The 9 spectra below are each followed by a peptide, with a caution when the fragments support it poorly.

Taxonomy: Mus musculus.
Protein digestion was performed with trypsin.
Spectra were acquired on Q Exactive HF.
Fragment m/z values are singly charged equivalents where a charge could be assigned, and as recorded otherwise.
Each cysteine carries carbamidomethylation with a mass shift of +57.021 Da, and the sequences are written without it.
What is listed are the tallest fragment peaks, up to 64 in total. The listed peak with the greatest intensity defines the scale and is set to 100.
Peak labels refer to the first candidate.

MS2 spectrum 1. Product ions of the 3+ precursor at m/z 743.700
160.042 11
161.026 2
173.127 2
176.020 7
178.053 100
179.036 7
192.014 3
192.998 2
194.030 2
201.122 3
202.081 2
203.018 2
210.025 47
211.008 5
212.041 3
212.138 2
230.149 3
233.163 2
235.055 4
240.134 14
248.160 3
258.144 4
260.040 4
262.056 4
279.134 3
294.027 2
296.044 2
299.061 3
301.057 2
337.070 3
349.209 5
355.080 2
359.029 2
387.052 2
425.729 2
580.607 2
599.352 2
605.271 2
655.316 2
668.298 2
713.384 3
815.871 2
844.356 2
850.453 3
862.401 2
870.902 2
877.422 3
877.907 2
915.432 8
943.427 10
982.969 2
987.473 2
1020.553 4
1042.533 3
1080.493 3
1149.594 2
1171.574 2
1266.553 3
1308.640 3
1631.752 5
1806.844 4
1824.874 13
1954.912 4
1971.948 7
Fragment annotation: -
Candidates: unidentified

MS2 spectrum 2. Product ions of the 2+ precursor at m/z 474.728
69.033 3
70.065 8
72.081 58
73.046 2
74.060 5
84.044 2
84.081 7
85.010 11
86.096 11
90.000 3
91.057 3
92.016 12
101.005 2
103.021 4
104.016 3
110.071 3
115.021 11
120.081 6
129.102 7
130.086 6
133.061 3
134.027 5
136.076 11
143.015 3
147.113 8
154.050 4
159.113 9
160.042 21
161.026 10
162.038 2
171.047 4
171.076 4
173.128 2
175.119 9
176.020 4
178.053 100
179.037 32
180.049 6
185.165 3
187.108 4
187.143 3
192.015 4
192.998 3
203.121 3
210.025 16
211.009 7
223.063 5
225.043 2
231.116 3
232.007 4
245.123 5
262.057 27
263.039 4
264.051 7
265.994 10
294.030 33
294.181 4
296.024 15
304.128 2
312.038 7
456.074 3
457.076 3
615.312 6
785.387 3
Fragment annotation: 147.113 y1; 294.181 y2; 615.312 y5; 187.108 b2; 129.102 y1-H2O; 130.086 y1-NH3; 785.387 y7-CH4SO; 159.113 a2; 72.081 immonium V; 74.060 immonium T; 84.081 immonium K-NH3; 120.081 immonium F; 136.076 immonium Y
Candidates:
- VSM[Oxidation]GTYFK, possible

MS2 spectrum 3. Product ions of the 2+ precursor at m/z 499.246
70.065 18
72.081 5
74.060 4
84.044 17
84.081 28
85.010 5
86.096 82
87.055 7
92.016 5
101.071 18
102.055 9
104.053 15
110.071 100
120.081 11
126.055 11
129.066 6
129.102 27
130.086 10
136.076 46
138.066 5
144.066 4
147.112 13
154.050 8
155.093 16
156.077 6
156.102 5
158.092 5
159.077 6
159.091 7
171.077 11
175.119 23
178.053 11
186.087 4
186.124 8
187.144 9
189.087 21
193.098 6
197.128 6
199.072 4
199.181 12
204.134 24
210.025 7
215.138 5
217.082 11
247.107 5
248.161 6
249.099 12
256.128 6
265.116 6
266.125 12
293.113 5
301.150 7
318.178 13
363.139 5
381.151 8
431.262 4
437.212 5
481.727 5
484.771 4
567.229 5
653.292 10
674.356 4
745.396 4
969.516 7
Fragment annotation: 147.112 y1; 204.134 y2; 318.178 y3; 431.262 y4; 266.125 b2; 381.151 b3; 567.229 b4; 129.102 y1-H2O; 130.086 y1-NH3; 186.124 y2-H2O; 301.150 y3-NH3; 249.099 b2-NH3; 363.139 b3-H2O; 84.044 immonium Q-NH3; 84.081 immonium K-NH3; 86.096 immonium L/I; 87.055 immonium N; 101.071 immonium Q; 110.071 immonium H; 159.091 immonium W
Candidates:
- HQDWLNGK, confident

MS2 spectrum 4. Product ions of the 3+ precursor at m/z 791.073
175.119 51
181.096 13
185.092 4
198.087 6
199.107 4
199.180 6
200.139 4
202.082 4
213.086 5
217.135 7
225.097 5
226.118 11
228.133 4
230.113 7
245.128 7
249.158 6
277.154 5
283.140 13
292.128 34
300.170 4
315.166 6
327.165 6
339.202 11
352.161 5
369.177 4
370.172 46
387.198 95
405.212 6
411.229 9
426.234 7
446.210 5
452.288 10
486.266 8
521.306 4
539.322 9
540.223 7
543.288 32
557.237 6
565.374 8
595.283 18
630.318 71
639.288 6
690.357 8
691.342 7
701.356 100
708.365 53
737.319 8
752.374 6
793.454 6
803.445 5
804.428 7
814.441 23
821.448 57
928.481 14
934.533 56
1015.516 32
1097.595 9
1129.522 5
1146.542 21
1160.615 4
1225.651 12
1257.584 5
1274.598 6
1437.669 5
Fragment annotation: 175.119 y1; 387.198 y3; 486.266 y4; 543.288 y5; 630.318 y6; 701.356 y7; 814.441 y8; 928.481 y9; 1015.516 y10; 1437.669 y13; 283.140 b3; 370.172 b4; 595.283 b6; 708.365 b7; 821.448 b8; 934.533 b9; 1097.595 b10; 1225.651 b11; 1129.522 y11-NH3; 1257.584 y12-NH3; 352.161 b4-H2O; 690.357 b7-H2O; 691.342 b7-NH3; 803.445 b8-H2O; 804.428 b8-NH3; 793.454 a8; 185.092 int(SP); 200.139 int(NL-CO); 202.082 int(SN); 213.086 int(PD); 226.118 int(PQ); 228.133 int(NL); 249.158 int(IY-CO); 277.154 int(IY); 292.128 int(YQ); 315.166 int(SNL); 339.202 int(PQL); 369.177 int(GVPD); 405.212 int(IYQ); 426.234 int(SPQL); 452.288 int(PQLL)
Candidates:
- PGQSPQLLIYQMSNLASGVPDR, possible
- PGQSPQLLLYQMSNLASGVPDR, possible

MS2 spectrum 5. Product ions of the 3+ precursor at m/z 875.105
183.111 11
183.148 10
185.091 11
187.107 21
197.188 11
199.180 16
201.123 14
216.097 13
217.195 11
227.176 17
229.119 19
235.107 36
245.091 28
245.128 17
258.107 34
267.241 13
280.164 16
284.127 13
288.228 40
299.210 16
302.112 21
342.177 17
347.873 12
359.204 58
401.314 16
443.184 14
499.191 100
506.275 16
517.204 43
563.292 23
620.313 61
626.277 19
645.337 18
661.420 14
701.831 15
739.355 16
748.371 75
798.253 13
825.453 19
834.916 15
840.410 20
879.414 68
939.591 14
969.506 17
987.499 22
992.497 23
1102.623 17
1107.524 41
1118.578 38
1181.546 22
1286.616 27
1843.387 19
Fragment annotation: 359.204 y3; 506.275 y4; 563.292 y5; 620.313 y6; 748.371 y7; 879.414 y8; 992.497 y9; 1107.524 y10; 227.176 b2; 987.499 b9; 245.128 y2-NH3; 342.177 y3-NH3; 1286.616 b12-H2O; 199.180 a2
Candidates:
- ILSQLQCSGMVSVLDLMQGGFPSR, probable

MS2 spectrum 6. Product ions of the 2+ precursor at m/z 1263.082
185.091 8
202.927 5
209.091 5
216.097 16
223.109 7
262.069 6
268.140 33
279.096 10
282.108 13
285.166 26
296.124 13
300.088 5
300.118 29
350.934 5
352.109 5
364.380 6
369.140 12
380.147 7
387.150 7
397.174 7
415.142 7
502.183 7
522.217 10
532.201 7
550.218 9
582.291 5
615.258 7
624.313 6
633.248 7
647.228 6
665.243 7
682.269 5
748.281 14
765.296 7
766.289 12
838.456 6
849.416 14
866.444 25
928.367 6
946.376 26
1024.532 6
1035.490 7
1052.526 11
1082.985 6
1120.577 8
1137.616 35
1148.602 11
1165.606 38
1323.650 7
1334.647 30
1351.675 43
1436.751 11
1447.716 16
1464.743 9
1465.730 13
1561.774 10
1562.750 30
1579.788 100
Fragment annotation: 296.124 y2; 397.174 y3; 946.376 y8; 285.166 b2; 624.313 b6; 866.444 b8; 1052.526 b9; 1165.606 b10; 1351.675 b12; 1464.743 b13; 1579.788 b14; 279.096 y2-NH3; 380.147 y3-NH3; 928.367 y8-H2O; 268.140 b2-NH3; 849.416 b8-NH3; 1035.490 b9-NH3; 1148.602 b10-NH3; 1334.647 b12-NH3; 1447.716 b13-NH3; 1561.774 b14-H2O; 1562.750 b14-NH3; 838.456 a8; 1024.532 a9; 1137.616 a10; 1436.751 a13; 185.091 int(PS); 216.097 int(TN); 282.108 int(DPS-H2O); 300.118 int(DPS); 387.150 int(PSDS); 415.142 int(DPSD)
Candidates:
- QRPGQGLEWIGEIDPSDSYTNY, probable

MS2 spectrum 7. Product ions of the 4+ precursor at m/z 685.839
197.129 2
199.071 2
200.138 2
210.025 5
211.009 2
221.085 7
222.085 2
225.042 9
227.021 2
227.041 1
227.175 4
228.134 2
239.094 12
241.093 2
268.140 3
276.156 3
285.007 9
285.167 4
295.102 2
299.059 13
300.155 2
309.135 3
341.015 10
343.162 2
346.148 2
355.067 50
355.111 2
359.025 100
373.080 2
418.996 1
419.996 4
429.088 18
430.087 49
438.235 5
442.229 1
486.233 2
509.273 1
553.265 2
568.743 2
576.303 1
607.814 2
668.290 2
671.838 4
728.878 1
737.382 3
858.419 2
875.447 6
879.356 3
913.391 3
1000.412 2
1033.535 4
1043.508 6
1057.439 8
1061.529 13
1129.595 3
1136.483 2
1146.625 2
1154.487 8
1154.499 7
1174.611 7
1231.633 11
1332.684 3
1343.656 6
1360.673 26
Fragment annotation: 276.156 y2; 553.265 y4; 668.290 y5; 913.391 y8; 1000.412 y9; 1057.439 y10; 1154.499 y11; 285.167 b2; 576.303 b5; 875.447 b8; 438.235 b8++; 1061.529 b9; 1174.611 b10; 1231.633 b11; 1360.673 b12; 737.382 b13++; 1136.483 y11-H2O; 568.743 y11-H2O++; 268.140 b2-NH3; 858.419 b8-NH3; 1043.508 b9-H2O; 607.814 b11-NH3++; 1343.656 b12-NH3; 671.838 b12-H2O++; 728.878 b13-NH3++; 1033.535 a9; 1146.625 a10; 1332.684 a12; 300.155 int(GLE); 486.233 int(GLEW)
Candidates:
- QRPGHGLEWIGEILPGSGSTN[Deamidated]YNEK, probable
- QRPGHGLEWIGEILPGSGSTNYN[Deamidated]EK, unlikely

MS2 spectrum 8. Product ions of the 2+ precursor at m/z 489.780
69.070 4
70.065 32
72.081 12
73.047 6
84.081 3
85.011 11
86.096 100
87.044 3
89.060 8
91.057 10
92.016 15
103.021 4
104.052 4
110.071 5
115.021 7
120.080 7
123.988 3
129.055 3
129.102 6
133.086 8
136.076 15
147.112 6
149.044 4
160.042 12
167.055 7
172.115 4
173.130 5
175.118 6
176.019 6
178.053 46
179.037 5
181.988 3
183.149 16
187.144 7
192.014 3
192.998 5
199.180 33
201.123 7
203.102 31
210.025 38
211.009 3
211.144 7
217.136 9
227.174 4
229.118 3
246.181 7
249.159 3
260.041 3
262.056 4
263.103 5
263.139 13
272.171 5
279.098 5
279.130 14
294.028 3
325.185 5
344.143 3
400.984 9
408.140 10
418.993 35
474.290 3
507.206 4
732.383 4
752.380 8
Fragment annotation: 147.112 y1; 246.181 y2; 474.290 y4; 752.380 y6; 227.174 b2; 129.102 y1-H2O; 199.180 a2; 344.143 int(DEV); 408.140 int(YDE); 507.206 int(YDEV); 72.081 immonium V; 84.081 immonium K-NH3; 86.096 immonium L/I; 136.076 immonium Y
Candidates:
- IIYDEVVK, unlikely

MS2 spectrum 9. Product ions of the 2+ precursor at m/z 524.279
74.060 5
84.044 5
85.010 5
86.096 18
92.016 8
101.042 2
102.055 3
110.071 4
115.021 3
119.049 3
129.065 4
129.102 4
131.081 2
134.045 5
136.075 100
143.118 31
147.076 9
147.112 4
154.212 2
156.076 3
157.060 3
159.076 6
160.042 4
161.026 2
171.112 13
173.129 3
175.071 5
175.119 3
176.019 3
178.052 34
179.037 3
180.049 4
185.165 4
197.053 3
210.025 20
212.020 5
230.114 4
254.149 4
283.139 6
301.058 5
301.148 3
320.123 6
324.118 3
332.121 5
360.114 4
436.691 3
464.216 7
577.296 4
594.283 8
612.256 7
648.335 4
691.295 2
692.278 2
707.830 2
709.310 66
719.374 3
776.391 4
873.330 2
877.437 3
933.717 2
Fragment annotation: 147.112 y1; 464.216 y4; 577.296 y5; 648.335 y6; 719.374 y7; 776.391 y8; 877.437 y9; 171.112 b2; 129.102 y1-H2O; 254.149 b3-H2O; 143.118 a2; 74.060 immonium T; 84.044 immonium E-H2O; 86.096 immonium L/I; 102.055 immonium E
Candidates:
- AVTGAALGMEK, confident